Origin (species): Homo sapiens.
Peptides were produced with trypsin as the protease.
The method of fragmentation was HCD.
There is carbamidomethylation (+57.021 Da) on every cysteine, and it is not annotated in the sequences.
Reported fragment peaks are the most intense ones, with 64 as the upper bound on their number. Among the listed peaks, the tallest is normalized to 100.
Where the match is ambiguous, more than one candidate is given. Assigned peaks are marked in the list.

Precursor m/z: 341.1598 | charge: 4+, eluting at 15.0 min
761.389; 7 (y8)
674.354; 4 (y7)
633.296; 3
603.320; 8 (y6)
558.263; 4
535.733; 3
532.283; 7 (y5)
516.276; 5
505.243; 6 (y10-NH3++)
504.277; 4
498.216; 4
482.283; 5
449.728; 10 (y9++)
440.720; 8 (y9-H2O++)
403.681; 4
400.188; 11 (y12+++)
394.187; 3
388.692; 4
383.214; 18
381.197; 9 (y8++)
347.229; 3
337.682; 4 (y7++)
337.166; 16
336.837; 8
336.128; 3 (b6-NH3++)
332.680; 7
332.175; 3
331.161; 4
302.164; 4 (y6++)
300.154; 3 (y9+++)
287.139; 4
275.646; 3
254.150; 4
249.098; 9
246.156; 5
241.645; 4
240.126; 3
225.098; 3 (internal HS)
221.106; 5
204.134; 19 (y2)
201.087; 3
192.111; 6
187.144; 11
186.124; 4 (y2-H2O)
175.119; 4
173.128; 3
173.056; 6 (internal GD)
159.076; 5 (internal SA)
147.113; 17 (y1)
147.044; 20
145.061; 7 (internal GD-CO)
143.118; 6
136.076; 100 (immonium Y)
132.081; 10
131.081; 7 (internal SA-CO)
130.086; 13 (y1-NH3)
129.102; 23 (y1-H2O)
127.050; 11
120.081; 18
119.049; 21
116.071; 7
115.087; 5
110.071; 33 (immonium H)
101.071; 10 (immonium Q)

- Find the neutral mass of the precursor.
  1360.610 Da; that is (m/z − 1.00728) times 4.

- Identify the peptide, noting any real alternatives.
  YGDQHSAAGRN(deam)GK 0.99

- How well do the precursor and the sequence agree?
  The theoretical m/z is 341.1603, which gives an error of -1.4 ppm.

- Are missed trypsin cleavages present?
  No cut occurred after R10, so the count is 1.

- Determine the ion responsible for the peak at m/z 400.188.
  The peak at m/z 400.188 comes from y12+++, that is, the last 12 residues (GDQHSAAGRNGK), charge 3+.